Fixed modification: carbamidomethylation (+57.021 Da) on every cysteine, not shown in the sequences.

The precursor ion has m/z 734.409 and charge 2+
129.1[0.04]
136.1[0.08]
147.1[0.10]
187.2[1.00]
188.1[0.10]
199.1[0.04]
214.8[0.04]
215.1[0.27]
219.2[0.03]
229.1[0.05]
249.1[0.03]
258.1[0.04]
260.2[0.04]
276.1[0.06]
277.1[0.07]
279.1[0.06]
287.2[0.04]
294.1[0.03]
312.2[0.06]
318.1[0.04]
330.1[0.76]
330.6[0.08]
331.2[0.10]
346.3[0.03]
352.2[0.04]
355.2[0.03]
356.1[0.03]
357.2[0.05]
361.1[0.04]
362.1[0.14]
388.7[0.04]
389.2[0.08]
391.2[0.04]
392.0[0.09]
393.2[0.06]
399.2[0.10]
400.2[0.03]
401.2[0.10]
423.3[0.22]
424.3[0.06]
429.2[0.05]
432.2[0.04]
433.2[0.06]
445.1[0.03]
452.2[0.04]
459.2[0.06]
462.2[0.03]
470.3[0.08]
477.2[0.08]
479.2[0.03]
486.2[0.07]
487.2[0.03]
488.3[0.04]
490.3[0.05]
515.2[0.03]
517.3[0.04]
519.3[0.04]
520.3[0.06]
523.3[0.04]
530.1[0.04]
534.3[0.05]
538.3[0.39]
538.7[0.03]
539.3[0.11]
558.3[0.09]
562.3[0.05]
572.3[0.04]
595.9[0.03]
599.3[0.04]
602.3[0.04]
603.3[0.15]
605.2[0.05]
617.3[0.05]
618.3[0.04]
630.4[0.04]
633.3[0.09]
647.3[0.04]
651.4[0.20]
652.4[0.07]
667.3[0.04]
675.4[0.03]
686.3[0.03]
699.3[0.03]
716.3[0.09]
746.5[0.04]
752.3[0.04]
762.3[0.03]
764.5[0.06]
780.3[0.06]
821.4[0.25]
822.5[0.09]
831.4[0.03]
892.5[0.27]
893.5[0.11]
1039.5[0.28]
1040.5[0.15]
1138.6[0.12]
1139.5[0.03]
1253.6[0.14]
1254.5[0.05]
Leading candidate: TLDVFAGLIDYLK
Confidence: very strong
Modified residues: none; Formula: C70H110N14O20; Monoisotopic mass: 1466.8021 Da; Bond coverage: 11 of 12; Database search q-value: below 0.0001; From protein: Peptidase M16C associated (Tery_1179, Q116N7); Protein positions: 870-882; Taxon: Trichodesmium erythraeum; Observed mass: 1466.803 Da
Matched peaks: {"y1-H2O": 129.1, "imm. Y": 136.1, "y1": 147.1, "a2": 187.2, "b2": 215.1, "y2": 260.2, "b3-H2O": 312.2, "b3": 330.1, "a4": 401.2, "y3": 423.3, "y3 isotope": 424.3, "b4": 429.2, "y4": 538.3, "b5-H2O": 558.3, "y5-H2O": 633.3, "b6": 647.3, "y5": 651.4, "y5 isotope": 652.4, "b7-H2O": 686.3, "y6-H2O": 746.5, "y6": 764.5, "y7": 821.4, "y7 isotope": 822.5, "y8": 892.5, "y8 isotope": 893.5, "y9": 1039.5, "y9 isotope": 1040.5, "y10": 1138.6, "y10 isotope": 1139.5, "y11": 1253.6, "y11 isotope": 1254.5}

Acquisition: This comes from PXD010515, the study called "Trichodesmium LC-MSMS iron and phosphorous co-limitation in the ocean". The sample is from Trichodesmium erythraeum IMS101. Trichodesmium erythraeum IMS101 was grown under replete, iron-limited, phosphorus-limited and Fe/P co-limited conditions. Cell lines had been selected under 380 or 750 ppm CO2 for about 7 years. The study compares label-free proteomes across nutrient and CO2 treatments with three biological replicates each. Sample conditions: strain: IMS101. Protease used: trypsin. Mass spectrometer used: Orbitrap Fusion. Fragments were measured at unit resolution, so match them within 0.5 m/z.